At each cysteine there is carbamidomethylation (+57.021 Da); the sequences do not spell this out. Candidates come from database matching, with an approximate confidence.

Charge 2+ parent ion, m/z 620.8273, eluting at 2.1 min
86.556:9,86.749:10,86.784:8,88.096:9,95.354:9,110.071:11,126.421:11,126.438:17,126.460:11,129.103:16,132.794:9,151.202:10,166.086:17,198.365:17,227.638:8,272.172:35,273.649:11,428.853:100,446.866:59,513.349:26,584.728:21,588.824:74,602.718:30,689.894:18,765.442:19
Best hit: VM(ox)TQHDKLPR [high]
Chemical formula: C52H89N17O16S
Theoretical neutral mass: 1239.6394 Da
Share of listed intensity explained: 29%
Protein match: Pigment biosynthesis protein Ayg1 (SMACR_06814, A0A8S8ZN73)
Position in protein: 124-133
Observed mass: 1239.640 Da
Order not shown by the fragments: V1-Q4, H5-D6, K7-L8, P9-R10
Explained peaks: 272.172 y2, 513.349 y4, 765.442 y6, 588.824 p-CH4SO 2+, 110.071 imm(H)

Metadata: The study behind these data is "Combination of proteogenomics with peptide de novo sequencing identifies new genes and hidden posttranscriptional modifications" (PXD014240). The sample was prepared from Sordaria macrospora. Experimental condition: strain: R19027 (wild type); genotype: wild type; genome: PRJNA391581; material: mycelium; time: 7 days; medium: BMM liquid medium; method: trypsin digestion, pH 8. Proteolysis: trypsin.